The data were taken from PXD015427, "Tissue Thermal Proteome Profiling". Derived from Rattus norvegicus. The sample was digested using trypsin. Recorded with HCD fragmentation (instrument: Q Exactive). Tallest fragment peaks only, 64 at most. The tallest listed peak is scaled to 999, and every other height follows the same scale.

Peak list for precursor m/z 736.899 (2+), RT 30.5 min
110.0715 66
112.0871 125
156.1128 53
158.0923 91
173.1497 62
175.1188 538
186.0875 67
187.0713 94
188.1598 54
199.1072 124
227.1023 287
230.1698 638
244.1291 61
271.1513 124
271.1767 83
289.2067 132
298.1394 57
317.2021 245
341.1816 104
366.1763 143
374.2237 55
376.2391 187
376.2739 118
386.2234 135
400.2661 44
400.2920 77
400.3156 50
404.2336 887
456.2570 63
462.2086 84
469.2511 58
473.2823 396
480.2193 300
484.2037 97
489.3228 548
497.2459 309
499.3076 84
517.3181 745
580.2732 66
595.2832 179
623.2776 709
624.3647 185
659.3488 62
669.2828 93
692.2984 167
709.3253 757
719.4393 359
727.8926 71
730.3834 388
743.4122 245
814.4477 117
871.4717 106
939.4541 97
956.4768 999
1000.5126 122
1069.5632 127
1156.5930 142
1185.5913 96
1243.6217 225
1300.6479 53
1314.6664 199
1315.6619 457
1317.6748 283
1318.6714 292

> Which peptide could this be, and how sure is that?
[TMT6plex]-SSIPEAGEGQIR
P(correct): 99%
Also possible: none

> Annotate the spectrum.
175.1188 [y1]; 473.2823 [y4]; 659.3488 [y6]; 730.3834 [y7]; 956.4768 [y9]; 1069.5632 [y10]; 1156.5930 [y11]; 317.2021 [b1]; 404.2336 [b2]; 517.3181 [b3]; 743.4122 [b5]; 814.4477 [b6]; 871.4717 [b7]; 1000.5126 [b8]; 1185.5913 [b10]; 158.0923 [y1-NH3]; 271.1767 [y2-NH3]; 456.2570 [y4-NH3]; 939.4541 [y9-NH3]; 386.2234 [b2-H2O]; 499.3076 [b3-H2O]; 289.2067 [a1]; 376.2391 [a2]; 489.3228 [a3]; 727.8926 [precursor-H2O++]; 186.0875 [internal-GQ]; 187.0713 [internal-GE]; 199.1072 [internal-PE-CO]; 227.1023 [internal-PE]; 298.1394 [internal-PEA]; 484.2037 [internal-PEAGE]; 112.0871 [immonium R-NH3]; 230.1698 [cleaved tag]